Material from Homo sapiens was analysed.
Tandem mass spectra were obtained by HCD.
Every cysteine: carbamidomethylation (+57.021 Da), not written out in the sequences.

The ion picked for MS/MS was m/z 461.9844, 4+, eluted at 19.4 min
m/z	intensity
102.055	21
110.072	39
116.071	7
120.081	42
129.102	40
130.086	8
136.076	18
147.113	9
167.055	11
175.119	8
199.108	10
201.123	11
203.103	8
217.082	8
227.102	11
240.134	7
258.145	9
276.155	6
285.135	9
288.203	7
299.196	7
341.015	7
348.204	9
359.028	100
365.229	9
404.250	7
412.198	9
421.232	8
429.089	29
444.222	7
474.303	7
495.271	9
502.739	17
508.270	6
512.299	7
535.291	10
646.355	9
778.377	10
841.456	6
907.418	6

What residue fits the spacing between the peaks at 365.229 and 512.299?
The spacing of 147.070 matches phenylalanine (F), whose residue mass is 147.068.

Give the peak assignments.
- y1, 147.113
- y2, 276.155
- y3, 404.250
- y4, 535.291
- y6, 778.377
- y7, 907.418
- y8++, 502.739
- b3, 365.229
- b4, 512.299
- b7, 841.456
- b7++, 421.232
- y1-H2O, 129.102
- y1-NH3, 130.086
- y2-H2O, 258.145
- b3-NH3, 348.204
- b4-NH3, 495.271
- imm. E, 102.055
- imm. H, 110.072
- imm. F, 120.081

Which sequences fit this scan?
KVHFLTDPENEMKEK
Estimated probability: 99%

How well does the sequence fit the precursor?
The m/z should be 461.9857 in theory, so the error is -2.9 ppm.

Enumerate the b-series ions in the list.
b3, b4 and b7.

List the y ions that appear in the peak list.
y1, y2, y3, y4, y6, y7 and y8.

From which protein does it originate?
Tumor necrosis factor alpha-induced protein 3 (TNFAIP3, P21580), residues 287 to 301.